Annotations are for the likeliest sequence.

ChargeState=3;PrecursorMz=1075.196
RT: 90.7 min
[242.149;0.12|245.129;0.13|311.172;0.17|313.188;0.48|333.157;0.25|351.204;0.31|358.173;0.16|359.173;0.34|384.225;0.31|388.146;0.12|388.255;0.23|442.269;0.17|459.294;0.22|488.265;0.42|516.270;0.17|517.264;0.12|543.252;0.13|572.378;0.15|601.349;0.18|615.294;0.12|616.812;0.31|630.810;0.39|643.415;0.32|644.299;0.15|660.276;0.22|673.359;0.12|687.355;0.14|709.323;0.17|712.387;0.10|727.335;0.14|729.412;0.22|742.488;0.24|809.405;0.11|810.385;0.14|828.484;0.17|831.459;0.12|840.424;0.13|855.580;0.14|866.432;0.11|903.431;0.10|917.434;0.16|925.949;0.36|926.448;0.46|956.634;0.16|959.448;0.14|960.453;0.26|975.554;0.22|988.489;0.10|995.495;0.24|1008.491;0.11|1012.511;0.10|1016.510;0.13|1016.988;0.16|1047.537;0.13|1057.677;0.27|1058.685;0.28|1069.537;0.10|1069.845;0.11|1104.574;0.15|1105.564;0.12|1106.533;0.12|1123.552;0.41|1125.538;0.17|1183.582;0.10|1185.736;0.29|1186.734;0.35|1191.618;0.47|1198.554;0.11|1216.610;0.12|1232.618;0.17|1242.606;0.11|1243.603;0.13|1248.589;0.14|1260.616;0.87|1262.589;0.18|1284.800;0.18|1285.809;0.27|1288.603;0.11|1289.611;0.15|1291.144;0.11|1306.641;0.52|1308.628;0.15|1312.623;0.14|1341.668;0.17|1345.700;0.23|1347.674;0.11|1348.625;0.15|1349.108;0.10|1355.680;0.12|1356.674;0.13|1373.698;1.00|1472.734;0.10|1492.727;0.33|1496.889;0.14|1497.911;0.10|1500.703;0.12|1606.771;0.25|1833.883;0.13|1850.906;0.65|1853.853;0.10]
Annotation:
y3 +FGK: 351.204
y4 +H: 488.265
y5 +L: 601.349
y6 +Q: 729.412
y7 +V: 828.484
y8 +F: 975.554
y9 +E: 1104.574
y10 +S: 1191.618
y11 +D: 1306.641
y12 +W: 1492.727
y13 +N: 1606.771
y15 +PF: 1850.906
y15(2+): 925.949
y19(2+): 1183.582
b3 +[Gln->pyro-Glu]-QVF: 358.173
b5 +GQ: 543.252
b6 +T: 644.299
b9 +TIH: 995.495
b10 +Q: 1123.552
b11 +H: 1260.616
b11(2+): 630.810
b12 +I: 1373.698
b12(2+): 687.355
b14(2+) +PF: 809.405
b15(2+) +N: 866.432
b17(2+) +WD: 1016.988
b20(2+) +SEF: 1198.554
y6-17: 712.387
y11-17: 1289.611
y15-17: 1833.883
y15-17(2+): 917.434
b7-18: 727.335
b8-18: 840.424
b10-18: 1105.564
b10-17: 1106.533
b11-18: 1242.606
b11-17: 1243.603
b12-18: 1355.680
b12-17: 1356.674
b17-17(2+): 1008.491
a11: 1232.618
a12: 1345.700
p-17(3+): 1069.537
internal QL: 242.149
internal PF: 245.129
internal FGQ: 333.157
internal PFN: 359.173
internal IHQH: 516.270
internal PFNWD: 660.276
y15(2+) 13C: 926.448
Interpretation: [Gln->pyro-Glu]-QVFGQTTIHQHIPFNWDSEFVQLHFGK
Confidence: 99%
PTMs: cyclisation to pyroglutamate on the N-terminus | Molecular formula: C152H211N39O40 | Monoisotopic mass: 3222.5676 Da | Share of listed intensity explained: 58% | Bonds covered: 19 of 26 | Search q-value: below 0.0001 | Order not fixed by the main ion series: Q1-F3, G4-Q5, T7-I8, P13-F14, F25-K27

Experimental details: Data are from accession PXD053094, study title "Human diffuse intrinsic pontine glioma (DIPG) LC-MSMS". In terms of species, the sample is from Homo sapiens. Experimental condition: material: anti-Flag immunoprecipitate from whole-cell lysate; extract: Flag affinity pull-down, SDS-PAGE gel bands. Proteins were subjected to digestion with trypsin. The fragmentation method was HCD, and the measurements were made on Q Exactive HF.